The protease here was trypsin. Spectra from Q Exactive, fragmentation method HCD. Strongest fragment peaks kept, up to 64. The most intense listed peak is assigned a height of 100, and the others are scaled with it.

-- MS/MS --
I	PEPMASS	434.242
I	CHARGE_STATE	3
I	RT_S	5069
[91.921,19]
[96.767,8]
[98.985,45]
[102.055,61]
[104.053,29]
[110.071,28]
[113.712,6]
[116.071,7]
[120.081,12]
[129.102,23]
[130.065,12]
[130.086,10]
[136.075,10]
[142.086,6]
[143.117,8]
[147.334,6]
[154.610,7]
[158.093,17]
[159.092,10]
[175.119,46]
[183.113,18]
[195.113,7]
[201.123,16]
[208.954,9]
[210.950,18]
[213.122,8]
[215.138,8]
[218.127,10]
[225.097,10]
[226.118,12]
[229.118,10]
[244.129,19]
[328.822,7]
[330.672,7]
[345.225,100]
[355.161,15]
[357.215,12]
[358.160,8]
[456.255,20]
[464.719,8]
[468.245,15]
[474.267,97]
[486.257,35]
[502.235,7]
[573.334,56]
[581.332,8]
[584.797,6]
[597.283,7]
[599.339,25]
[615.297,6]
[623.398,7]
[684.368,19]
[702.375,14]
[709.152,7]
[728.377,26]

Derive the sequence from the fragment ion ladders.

The precursor at m/z 434.242, charge 3+, has a neutral mass of 1299.704 Da.

y ions: C-terminus first, starting mass water plus a proton (19.018):
y1 175.119: +156.101 = R
y3 345.225: +170.106 = a gap consistent with A + V, or G + L/I
y4 474.267: +129.042 = E
y5 573.334: +99.067 = V
y6 702.375: +129.041 = E
MH+ minus the last y ion: 598.34 = a gap, not read here

Take a proton (1.007) as the start and read the b series from the N-terminus:
b2 244.129: +243.122 = a gap consistent with D + K, or R + S
b3 357.215: +113.086 = L/I
b4 486.257: +129.042 = E
b5 599.339: +113.082 = L/I
b6 728.377: +129.038 = E

Partial sequence: [243.122]LELEVE[170.106]R. L = Leu or Ile.

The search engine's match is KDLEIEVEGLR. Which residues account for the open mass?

243.122 Da is KD, whose residues add up to 243.122.
170.106 Da is GL, whose residues add up to 170.106.
Peptide mass: 1299.703 Da (calculated).

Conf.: 0.99
Assigned peaks: 345.225 -> y3, 474.267 -> y4, 102.055 -> imm(E), 573.334 -> y5, 175.119 -> y1, 486.257 -> b4, 728.377 -> b6, 599.339 -> b5, 456.255 -> y4-H2O, 244.129 -> b2, 684.368 -> y6-H2O, 158.093 -> y1-NH3, 201.123 -> internal DL-CO, 468.245 -> b4-H2O, 702.375 -> y6, 357.215 -> b3, 226.118 -> b2-H2O, 229.118 -> internal DL, 358.160 -> internal DLE, 581.332 -> b5-H2O